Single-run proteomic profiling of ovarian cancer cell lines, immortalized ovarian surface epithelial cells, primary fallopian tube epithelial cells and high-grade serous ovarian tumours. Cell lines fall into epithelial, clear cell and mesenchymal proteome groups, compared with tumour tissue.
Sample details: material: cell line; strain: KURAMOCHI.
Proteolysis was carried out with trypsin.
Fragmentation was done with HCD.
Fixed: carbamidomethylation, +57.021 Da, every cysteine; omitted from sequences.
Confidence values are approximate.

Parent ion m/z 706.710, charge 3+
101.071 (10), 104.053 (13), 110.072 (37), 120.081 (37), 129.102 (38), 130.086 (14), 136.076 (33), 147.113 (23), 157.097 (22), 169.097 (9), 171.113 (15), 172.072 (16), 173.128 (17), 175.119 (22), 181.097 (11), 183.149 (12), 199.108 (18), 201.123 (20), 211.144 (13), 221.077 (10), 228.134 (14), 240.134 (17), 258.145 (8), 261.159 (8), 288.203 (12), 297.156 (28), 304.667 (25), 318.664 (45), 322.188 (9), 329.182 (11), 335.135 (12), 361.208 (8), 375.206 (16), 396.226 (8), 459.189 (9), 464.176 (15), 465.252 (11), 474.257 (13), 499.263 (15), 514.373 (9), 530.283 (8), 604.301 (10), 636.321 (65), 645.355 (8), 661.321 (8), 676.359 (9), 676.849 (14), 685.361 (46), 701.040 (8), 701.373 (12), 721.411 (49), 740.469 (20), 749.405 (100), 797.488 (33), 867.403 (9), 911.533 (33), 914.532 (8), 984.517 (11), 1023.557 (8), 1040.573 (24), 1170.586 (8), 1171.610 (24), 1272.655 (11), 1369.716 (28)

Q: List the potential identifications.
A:
  DRNLHIPTMENGPELILR (confidence 99%)

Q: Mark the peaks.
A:
imm M	104.053
imm H	110.072
internal-PT-CO	171.113
internal-NG	172.072
y1	175.119
internal-PT-H2O	181.097
internal-IP-CO	183.149
internal-PT	199.108
internal-IP	211.144
internal-NL	228.134
y2	288.203
b5^2	318.664
b6^2	375.206
internal-PTME	459.189
b8-H2O^2	465.252
b8^2	474.257
b4	499.263
y4	514.373
b10^2	604.301
b5	636.321
b11^2	661.321
y12-H2O^2	676.359
y12-NH3^2	676.849
y12^2	685.361
prec-NH3^3	701.040
prec-NH3^3 13C	701.373
a6	721.411
y6	740.469
b6	749.405
y7	797.488
y8	911.533
y9	1040.573
y10	1171.610
y11	1272.655
y12	1369.716

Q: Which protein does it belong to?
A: Branched-chain-amino-acid aminotransferase, mitochondrial (BCAT2, O15382), residues 354 to 371.

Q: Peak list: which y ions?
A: y1, y2, y4, y6, y7, y8, y9, y10, y11 and y12.

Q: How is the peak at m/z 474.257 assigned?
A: m/z 474.257 represents b8^2, namely the first 8 residues (DRNLHIPT), charge 2+.